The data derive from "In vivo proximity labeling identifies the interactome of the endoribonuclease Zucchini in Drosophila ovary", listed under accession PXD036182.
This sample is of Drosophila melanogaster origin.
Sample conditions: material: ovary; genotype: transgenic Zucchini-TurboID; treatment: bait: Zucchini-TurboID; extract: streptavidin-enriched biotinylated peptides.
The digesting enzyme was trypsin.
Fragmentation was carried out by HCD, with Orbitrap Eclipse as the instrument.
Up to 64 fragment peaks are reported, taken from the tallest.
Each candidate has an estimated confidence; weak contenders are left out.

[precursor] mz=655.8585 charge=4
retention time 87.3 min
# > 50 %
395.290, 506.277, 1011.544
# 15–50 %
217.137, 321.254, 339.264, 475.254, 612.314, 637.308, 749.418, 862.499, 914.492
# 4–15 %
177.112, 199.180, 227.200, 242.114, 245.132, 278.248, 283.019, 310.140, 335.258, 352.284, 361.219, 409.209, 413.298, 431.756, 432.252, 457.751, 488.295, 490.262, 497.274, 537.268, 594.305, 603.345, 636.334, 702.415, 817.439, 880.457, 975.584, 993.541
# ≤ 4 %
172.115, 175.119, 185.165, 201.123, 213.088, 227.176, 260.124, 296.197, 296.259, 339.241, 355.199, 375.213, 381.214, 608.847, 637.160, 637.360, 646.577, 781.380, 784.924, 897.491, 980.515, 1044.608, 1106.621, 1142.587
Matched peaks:
- y1, 175.119
- y3, 361.219
- y4, 490.262
- y5, 603.345
- y6, 702.415
- y7, 817.439
- y8, 914.492
- y8 2+, 457.751
- y9, 1011.544
- y9 2+, 506.277
- y10, 1142.587
- b2, 245.132
- b8, 880.457
- b9, 993.541
- b10, 1106.621
- y9-H2O 2+, 497.274
- a2, 217.137
- internal SAT-H2O, 242.114
- internal SAT, 260.124
- internal PPD, 310.140
- internal PPDV, 409.209
- internal PPDVQ, 537.268
- internal PPDVQV, 636.334
Top candidate: MLPPDVQVILLSATMPPDVLEVSR
Conf.: secure
Lower-ranked matches: none in contention
Molecular formula: C117H198N28O35S2
Error: +1.3 ppm
Bond coverage: 13 of 23
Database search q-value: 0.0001
Observed mass: 2619.405 Da
Stretches of unproven order: M1-L2, P3-V8, L11-T14, V22-S23